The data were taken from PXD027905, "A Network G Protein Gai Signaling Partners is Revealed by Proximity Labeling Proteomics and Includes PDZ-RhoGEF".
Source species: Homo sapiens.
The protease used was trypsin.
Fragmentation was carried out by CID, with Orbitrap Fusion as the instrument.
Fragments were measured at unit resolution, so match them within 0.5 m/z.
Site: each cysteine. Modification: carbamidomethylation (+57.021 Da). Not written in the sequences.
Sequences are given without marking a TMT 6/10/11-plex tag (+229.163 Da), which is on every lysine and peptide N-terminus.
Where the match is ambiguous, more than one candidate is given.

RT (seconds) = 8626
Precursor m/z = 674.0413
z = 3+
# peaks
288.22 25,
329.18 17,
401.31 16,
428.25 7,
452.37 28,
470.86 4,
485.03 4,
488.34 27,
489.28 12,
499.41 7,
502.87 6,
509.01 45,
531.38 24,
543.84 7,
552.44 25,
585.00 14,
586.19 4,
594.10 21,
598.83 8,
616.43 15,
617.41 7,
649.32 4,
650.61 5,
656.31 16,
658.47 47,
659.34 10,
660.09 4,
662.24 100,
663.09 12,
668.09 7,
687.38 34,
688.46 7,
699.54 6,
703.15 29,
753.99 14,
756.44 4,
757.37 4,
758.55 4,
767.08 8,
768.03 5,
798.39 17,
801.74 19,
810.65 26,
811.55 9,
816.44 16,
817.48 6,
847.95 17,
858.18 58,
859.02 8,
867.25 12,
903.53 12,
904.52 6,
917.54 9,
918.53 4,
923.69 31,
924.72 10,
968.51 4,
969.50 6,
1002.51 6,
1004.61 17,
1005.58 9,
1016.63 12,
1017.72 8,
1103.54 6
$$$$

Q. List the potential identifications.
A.
- LGMPQFLSTEAQSLLR (prob. 0.99)

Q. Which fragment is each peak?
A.
288.22	y2
401.31	y3
488.34	y4
616.43	y5
687.38	y6
816.44	y7
917.54	y8
1004.61	y9
502.87	y9(2+)
531.38	b3
756.44	b5
903.53	b6
1016.63	b7
509.01	b7(2+)
1103.54	b8
552.44	b8(2+)
703.15	b11(2+)
767.08	b12(2+)
810.65	b13(2+)
867.25	b14(2+)
923.69	b15(2+)
798.39	y7-H2O
658.47	b10-H2O(2+)
858.18	b14-H2O(2+)
489.28	y4 iso1
617.41	y5 iso1
688.46	y6 iso1
817.48	y7 iso1
904.52	b6 iso1
918.53	y8 iso1
1005.58	y9 iso1
1017.72	b7 iso1

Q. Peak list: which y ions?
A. y2, y3, y4, y5, y6, y7, y8 and y9.

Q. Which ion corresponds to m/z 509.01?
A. The ion at m/z 509.01 is b7(2+), corresponding to the first 7 residues (LGMPQFL), charge 2+.

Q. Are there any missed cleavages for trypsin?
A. Zero missed sites.